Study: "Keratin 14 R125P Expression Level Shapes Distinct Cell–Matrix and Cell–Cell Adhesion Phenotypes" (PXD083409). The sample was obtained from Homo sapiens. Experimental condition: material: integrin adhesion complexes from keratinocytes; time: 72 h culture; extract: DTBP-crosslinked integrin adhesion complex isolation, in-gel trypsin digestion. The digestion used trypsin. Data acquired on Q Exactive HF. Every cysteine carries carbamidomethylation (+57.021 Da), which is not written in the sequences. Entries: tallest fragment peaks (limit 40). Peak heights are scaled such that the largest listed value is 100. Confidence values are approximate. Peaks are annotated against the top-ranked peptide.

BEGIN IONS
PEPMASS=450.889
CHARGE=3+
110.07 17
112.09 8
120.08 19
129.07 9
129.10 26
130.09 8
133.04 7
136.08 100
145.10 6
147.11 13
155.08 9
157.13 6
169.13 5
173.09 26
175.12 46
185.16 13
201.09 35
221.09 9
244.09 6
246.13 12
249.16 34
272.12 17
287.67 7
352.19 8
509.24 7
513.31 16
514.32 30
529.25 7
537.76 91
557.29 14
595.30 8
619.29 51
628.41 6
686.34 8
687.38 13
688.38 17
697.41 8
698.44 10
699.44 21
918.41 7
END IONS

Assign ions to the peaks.
175.12: y1+, 287.67: y4++, 352.19: y5++, 509.24: y8++, 537.76: y9++, 619.29: y10++, 557.29: y4-NH3+, 686.34: y5-NH3+, 529.25: y9-NH3++, 249.16: a2+, 129.07: int(GA), 221.09: int(YG), 244.09: int(NE), 112.09: immonium R-NH3, 136.08: immonium Y

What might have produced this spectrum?
LYGANEEGWRR
Est. probability: 0.99

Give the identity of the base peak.
That peak, m/z 136.08, is immonium Y: the immonium ion of tyrosine.

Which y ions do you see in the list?
y1, y4, y5, y8, y9 and y10.

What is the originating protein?
Cathepsin L2 (CTSV, O60911), residues 39 to 49.